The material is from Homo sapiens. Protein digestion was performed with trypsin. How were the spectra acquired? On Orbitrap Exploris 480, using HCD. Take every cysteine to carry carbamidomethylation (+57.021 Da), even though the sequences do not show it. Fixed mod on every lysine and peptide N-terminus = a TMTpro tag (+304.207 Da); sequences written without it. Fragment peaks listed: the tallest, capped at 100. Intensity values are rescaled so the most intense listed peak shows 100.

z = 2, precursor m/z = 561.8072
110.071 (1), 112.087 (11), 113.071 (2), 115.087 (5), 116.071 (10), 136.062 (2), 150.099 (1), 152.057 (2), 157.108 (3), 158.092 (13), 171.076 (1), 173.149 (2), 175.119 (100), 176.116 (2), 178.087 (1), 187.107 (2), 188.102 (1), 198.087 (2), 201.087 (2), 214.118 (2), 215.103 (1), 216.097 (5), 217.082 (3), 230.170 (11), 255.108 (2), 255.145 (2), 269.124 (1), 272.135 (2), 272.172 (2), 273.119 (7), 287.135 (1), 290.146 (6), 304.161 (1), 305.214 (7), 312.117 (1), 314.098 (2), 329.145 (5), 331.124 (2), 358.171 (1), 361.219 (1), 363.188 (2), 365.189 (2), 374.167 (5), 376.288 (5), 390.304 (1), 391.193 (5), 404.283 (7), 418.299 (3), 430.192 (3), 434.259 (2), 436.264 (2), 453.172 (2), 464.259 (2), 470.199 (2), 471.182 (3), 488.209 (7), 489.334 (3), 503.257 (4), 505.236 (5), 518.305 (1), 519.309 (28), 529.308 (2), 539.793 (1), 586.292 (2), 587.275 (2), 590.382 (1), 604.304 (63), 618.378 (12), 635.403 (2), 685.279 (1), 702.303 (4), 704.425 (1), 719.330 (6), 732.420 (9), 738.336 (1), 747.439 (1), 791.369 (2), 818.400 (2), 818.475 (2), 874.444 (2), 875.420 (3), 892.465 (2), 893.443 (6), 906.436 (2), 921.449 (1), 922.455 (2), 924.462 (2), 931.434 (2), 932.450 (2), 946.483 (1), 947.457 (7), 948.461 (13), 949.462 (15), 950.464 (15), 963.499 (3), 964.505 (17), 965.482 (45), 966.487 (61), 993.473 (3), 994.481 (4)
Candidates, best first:
* VDVNTDR: 99%
Modifications: only the fixed ones
Theoretical neutral mass: 1121.6001 Da
Error: -0.3 ppm
Share of listed intensity explained: 52%
Backbone bonds with an ion: 6 of 6
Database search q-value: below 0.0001
Source protein: 45 kDa calcium-binding protein (SDF4, Q9BRK5)
Protein positions: 110-116
Observed mass: 1121.600 Da
Order taken from the database: none
Peak assignments:
175.119	y1+
290.146	y2+
391.193	y3+
505.236	y4+
604.304	y5+
719.330	y6+
404.283	b1+
519.309	b2+
618.378	b3+
732.420	b4+
157.108	y1-H2O+
158.092	y1-NH3+
272.135	y2-H2O+
273.119	y2-NH3+
374.167	y3-NH3+
488.209	y4-NH3+
586.292	y5-H2O+
587.275	y5-NH3+
702.303	y6-NH3+
376.288	a1+
590.382	a3+
704.425	a4+
187.107	DV-CO internal
188.102	NT-CO internal
198.087	NT-H2O internal
214.118	VN internal
215.103	DV internal
216.097	NT internal
217.082	TD internal
329.145	DVN internal
331.124	NTD internal
430.192	DVNT internal
112.087	imm. R-NH3
305.214	intact tag